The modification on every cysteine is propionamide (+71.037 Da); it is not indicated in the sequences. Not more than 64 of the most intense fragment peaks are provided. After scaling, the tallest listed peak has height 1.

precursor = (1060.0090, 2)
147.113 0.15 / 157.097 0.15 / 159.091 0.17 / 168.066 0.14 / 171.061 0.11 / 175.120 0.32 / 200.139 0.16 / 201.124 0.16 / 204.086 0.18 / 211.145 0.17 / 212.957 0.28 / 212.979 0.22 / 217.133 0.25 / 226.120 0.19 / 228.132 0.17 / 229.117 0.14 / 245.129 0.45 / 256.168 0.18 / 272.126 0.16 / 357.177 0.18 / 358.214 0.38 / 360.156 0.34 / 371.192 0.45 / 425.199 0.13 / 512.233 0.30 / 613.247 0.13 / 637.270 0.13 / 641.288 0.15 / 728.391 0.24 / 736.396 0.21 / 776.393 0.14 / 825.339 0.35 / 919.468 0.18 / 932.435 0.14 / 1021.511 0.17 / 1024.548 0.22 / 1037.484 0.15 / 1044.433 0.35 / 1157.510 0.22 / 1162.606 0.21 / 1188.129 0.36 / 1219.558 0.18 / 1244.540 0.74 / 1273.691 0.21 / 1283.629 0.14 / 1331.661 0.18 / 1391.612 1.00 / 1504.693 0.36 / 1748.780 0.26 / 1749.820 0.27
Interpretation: VGVDPFLFSINSW[Oxidation]ESYDK (prob. 70%)
Peaks accounted for: y11 at 1391.612, y10 at 1244.540, b4 at 371.192, PF internal at 245.129, PFL internal at 358.214, y12 at 1504.693, y6-H2O at 825.339, y8 at 1044.433, DPF internal at 360.156, y4 at 512.233, PF-CO internal at 217.133, b7 at 728.391, y9 at 1157.510, b3 at 256.168, IN internal at 228.132, immonium W at 159.091, IN-CO internal at 200.139, GVD internal at 272.126, SI internal at 201.124, y5 at 641.288, b2 at 157.097, y1 at 147.113, y15++ at 932.435, y3 at 425.199

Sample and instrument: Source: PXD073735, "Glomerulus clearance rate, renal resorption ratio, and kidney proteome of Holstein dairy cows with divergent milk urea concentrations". Biological source: Bos taurus. Conditions of this sample: strain: German Holstein; material: kidney cortex and medulla; medium: total mixed ration, 15% crude protein. enzyme=trypsin. Measured on Q Exactive HF.